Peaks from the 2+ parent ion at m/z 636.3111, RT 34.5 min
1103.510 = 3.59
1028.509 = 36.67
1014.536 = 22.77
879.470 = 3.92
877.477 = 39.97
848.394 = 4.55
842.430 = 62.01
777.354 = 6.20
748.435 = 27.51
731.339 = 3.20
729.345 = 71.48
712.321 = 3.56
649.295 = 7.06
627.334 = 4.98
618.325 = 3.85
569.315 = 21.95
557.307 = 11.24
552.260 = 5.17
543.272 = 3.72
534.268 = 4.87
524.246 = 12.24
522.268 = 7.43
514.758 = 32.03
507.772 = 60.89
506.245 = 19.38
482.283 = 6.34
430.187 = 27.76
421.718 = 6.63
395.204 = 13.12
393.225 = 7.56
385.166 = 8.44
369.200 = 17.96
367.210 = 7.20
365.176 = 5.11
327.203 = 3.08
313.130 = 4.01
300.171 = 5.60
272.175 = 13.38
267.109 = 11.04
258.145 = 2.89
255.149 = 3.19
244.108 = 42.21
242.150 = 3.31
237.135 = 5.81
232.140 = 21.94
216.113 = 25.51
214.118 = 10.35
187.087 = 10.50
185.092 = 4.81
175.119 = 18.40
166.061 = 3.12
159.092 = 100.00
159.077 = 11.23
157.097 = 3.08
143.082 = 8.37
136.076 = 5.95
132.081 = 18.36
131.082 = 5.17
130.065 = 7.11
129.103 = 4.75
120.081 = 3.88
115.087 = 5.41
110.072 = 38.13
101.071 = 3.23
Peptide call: GWWLC(cam)SLHGR
Probability: 99%
Calculated mass: 1270.6029 Da
Cleavages seen: 8 of 9
Observed mass: 1270.608 Da
Ion assignments:
175.119: y1
232.140: y2
369.200: y3
482.283: y4
569.315: y5
729.345: y6
365.176: y6++
842.430: y7
421.718: y7++
1028.509: y8
514.758: y8++
244.108: b2
430.187: b3
543.272: b4
712.321: y6-NH3
506.245: y8-NH3++
216.113: a2
272.175: internal WL-CO
300.171: internal WL
395.204: internal SLHG
110.072: imm H
159.092: imm W

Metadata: The specimen is from Homo sapiens. Recorded for this sample: strain: HUVEC; material: endothelial cell lysate immunoprecipitate; treatment: untreated; time: 0 min; method: nanoLC-MS/MS Q Exactive, label-free DDA. Frag. method: HCD.